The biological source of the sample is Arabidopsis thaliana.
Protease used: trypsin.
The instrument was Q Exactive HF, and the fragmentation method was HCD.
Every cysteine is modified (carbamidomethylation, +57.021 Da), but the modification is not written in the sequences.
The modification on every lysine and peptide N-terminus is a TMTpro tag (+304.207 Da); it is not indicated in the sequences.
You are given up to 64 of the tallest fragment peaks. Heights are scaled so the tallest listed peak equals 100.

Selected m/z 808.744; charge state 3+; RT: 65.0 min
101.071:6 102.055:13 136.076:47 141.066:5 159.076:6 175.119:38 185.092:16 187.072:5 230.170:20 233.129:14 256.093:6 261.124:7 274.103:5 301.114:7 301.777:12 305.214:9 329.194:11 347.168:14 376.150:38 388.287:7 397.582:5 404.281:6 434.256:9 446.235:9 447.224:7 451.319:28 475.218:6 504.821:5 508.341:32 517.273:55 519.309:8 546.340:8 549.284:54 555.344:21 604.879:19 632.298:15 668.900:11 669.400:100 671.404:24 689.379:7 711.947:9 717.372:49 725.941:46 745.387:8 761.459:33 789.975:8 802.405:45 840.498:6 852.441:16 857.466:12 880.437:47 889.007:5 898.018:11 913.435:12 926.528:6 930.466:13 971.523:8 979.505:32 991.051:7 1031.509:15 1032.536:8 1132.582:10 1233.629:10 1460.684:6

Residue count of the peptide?
16 residues in total.

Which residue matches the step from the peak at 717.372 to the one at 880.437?
For a gap of 163.065, the match is tyrosine (Y), with residue mass 163.063.

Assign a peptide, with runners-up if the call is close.
  EDPAYVPYDVNGEYGK [99%]

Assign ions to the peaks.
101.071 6 none
102.055 13 Imm-E
136.076 47 Imm-Y
141.066 5 none
159.076 6 none
175.119 38 none
185.092 16 none
187.072 5 none
230.170 20 none
233.129 14 none
256.093 6 none
261.124 7 none
274.103 5 none
301.114 7 int NGE
301.777 12 none
305.214 9 intact tag
329.194 11 none
347.168 14 none
376.150 38 int PYD
388.287 7 none
397.582 5 none
404.281 6 none
434.256 9 b1
446.235 9 none
447.224 7 none
451.319 28 y1
475.218 6 int VPYD
504.821 5 none
508.341 32 y2
517.273 55 none
519.309 8 none
546.340 8 none
549.284 54 b2
555.344 21 none
604.879 19 none
632.298 15 none
668.900 11 none
669.400 100 none
671.404 24 y3
689.379 7 a4
711.947 9 none
717.372 49 b4
725.941 46 none
745.387 8 none
761.459 33 none
789.975 8 none
802.405 45 none
840.498 6 none
852.441 16 a5
857.466 12 y5
880.437 47 b5
889.007 5 none
898.018 11 none
913.435 12 none
926.528 6 none
930.466 13 none
971.523 8 none
979.505 32 b6
991.051 7 none
1031.509 15 none
1032.536 8 none
1132.582 10 none
1233.629 10 none
1460.684 6 none

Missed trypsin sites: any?
There are none.

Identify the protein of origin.
Nudix hydrolase 3 (NUDT3, Q8L831), residues 162 to 177; the same sequence is also encoded elsewhere (other genes: 2).

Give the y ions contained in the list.
y1, y2, y3 and y5.